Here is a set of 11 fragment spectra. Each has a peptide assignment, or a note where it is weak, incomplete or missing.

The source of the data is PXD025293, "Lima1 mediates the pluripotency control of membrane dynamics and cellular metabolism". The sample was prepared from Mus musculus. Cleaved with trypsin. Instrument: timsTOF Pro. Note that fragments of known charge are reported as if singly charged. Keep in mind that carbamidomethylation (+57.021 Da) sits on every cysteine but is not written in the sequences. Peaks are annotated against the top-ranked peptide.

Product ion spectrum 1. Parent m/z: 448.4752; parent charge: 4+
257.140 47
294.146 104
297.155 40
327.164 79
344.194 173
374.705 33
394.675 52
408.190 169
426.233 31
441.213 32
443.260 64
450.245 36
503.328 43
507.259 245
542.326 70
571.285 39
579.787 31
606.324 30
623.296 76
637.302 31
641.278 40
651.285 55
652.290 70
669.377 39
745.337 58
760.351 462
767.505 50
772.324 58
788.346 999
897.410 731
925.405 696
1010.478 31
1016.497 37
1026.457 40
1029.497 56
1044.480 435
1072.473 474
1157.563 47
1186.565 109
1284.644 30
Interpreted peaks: y2 294.146; y3-CH4SO 344.194; b5++ 394.675; y3 408.190; y4-CH4SO 443.260; y4 507.259; y5-CH4SO 542.326; y5 606.324; a4 623.296; internal-REW(+31.99)H 641.278; b4 651.285; a5 760.351; b5 788.346; a6 897.410; b6 925.405; a7 1044.480; b7 1072.473
Proposed sequence: FREW(+31.99)HHFLVVNM(+15.99)K (confidence 85%); none of these (confidence 15%)

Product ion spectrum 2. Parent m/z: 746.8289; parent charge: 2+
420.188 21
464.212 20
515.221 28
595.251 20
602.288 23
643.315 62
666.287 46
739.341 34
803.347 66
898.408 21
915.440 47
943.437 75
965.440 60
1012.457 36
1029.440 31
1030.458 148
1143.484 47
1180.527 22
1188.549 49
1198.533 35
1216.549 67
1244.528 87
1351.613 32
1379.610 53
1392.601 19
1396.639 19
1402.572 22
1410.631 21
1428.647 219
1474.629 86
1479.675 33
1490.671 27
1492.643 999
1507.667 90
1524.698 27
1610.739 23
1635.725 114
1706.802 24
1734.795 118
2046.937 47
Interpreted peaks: b4 464.212; y9++ 515.221; y5 595.251; y6-CH4SO 602.288; y6 666.287; y7 803.347; b8 898.408; y9-CH4SO 965.440; y9 1029.440; y10 1143.484; y11-CH4SO 1180.527; y11 1244.528; precursor 1492.643
Proposed sequence: TFTNPEHASDAM(+15.99)R (confidence 90%)

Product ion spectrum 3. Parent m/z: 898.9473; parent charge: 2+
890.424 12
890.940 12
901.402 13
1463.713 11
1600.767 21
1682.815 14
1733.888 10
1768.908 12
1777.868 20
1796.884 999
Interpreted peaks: precursor-NH3++ 890.424; y14 1463.713; y15 1600.767; y16-NH3 1682.815; precursor 1796.884
Proposed sequence: PVHWHSALGGHATGVDR (confidence 60%); none of these (confidence 40%)

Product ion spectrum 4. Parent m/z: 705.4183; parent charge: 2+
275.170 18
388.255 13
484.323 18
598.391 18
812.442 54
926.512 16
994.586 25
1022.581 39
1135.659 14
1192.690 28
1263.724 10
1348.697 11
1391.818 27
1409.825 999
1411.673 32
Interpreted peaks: y3 275.170; y4 388.255; b4 484.323; y6 598.391; b7 812.442; y9 926.512; a9 994.586; b9 1022.581; b10 1135.659; b11 1192.690; b12 1263.724; precursor 1409.825
Proposed sequence: LTLRPCAPILGAK (confidence 99%)

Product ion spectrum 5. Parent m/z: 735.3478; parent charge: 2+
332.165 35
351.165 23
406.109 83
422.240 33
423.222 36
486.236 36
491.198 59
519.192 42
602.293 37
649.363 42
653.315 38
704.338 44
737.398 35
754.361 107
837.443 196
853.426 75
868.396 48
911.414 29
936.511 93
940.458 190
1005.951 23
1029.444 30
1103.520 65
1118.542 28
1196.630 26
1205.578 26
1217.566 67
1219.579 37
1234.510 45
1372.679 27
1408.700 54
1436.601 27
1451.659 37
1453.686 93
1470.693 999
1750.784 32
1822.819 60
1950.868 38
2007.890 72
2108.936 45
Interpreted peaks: y4 422.240; b5 602.293; y9 868.396; y11 1118.542; y12 1219.579
Proposed sequence: SYTHICAGASAFGK (confidence 70%); none of these (confidence 30%)

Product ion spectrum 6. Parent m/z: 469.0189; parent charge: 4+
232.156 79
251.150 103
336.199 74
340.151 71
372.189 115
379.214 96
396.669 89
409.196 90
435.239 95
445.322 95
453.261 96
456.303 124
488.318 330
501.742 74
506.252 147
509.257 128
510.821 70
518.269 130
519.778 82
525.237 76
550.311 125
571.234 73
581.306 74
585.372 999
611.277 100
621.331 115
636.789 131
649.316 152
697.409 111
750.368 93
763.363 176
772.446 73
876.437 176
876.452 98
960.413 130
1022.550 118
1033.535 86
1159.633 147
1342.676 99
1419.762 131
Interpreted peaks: y4 488.318; y5 585.372; y8 1022.550; y11 1419.762
Proposed sequence: LLINFIHHNWPSLLR (confidence 90%)

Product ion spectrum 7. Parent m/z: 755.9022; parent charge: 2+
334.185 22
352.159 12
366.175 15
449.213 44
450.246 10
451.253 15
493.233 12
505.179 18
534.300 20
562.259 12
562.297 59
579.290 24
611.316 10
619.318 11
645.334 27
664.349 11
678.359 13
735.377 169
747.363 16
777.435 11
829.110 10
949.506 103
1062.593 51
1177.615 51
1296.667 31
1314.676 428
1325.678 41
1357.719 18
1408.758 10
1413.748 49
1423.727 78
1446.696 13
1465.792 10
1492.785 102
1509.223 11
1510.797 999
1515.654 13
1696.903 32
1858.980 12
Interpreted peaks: b3 334.185; internal-VHD 352.159; internal-HDL 366.175; b4 449.213; y4 450.246; a5 534.300; y5-NH3 562.259; b5 562.297; y5 579.290; b6-H2O 645.334; y6 678.359; y7 735.377; y9 949.506; y10 1062.593; y11 1177.615; y12-H2O 1296.667; y12 1314.676; y13 1413.748; precursor 1510.797
Proposed sequence: PVHDLTIGVEFGAR (confidence 99%)

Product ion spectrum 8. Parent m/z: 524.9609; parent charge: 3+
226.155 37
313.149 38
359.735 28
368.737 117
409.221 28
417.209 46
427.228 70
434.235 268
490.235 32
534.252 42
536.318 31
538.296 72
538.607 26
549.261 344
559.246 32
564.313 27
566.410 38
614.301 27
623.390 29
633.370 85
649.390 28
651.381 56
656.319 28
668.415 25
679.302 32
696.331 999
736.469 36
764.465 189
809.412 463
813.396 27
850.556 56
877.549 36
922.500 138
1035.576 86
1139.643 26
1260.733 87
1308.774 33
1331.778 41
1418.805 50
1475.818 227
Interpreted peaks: -
Proposed sequence: unidentified

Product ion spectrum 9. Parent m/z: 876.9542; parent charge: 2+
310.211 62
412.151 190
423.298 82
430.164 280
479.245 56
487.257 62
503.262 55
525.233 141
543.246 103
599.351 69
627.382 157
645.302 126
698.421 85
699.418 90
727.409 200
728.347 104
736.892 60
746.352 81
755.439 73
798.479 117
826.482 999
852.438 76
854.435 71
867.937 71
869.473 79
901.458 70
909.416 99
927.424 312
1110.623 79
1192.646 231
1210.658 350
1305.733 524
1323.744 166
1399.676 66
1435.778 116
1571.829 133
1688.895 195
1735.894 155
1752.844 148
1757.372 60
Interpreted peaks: b3 310.211; y3-H2O 412.151; b4 423.298; y3 430.164; y4-CH4SO 479.245; y4-H2O 525.233; y4 543.246; internal-PLIGFA 599.351; b6 627.382; internal-PWTLM(+15.99) 645.302; b7 698.421; internal-PWTLM(+15.99)T 746.352; b8 755.439; a9 798.479; b9 826.482; precursor-H2O++ 867.937; y7-H2O 909.416; y7 927.424; b12-H2O 1192.646; b12 1210.658; b13-H2O 1305.733; b13 1323.744; b15 1571.829
Proposed sequence: VPLIGFAGAPWTLM(+15.99)TY (confidence 99%)

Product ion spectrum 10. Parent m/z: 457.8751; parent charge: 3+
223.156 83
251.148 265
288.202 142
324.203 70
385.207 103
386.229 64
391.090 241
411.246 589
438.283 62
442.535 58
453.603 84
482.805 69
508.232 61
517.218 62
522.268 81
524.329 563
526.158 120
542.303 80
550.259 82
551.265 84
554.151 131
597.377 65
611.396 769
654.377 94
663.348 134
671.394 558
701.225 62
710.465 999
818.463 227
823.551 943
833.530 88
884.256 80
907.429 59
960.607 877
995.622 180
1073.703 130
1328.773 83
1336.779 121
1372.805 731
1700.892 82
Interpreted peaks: b3 391.090; y3 411.246; y4 524.329; a4 526.158; b4 554.151; y5-NH3 654.377; y5 671.394; b5 701.225; y6 818.463
Proposed sequence: CDDYFFIVHR (confidence 99%)

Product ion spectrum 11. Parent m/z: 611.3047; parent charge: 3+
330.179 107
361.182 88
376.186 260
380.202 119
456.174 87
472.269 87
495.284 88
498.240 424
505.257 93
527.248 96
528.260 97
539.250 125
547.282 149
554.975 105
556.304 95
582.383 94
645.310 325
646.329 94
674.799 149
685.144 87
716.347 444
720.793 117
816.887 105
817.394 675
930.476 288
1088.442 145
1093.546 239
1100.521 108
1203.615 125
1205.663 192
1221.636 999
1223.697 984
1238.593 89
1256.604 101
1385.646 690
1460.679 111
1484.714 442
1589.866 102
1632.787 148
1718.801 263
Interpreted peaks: b3-H2O 330.179; y3 361.182; internal-FVE 376.186; internal-EYY 456.174; y4 498.240; internal-FVEY 539.250; y5 645.310; y6 716.347; y7 817.394; y8 930.476; y9 1093.546; y10-H2O 1238.593; y10 1256.604; y11 1385.646; y12 1484.714; y14 1718.801
Proposed sequence: ISFVEYYLTAFHEGR (confidence 99%)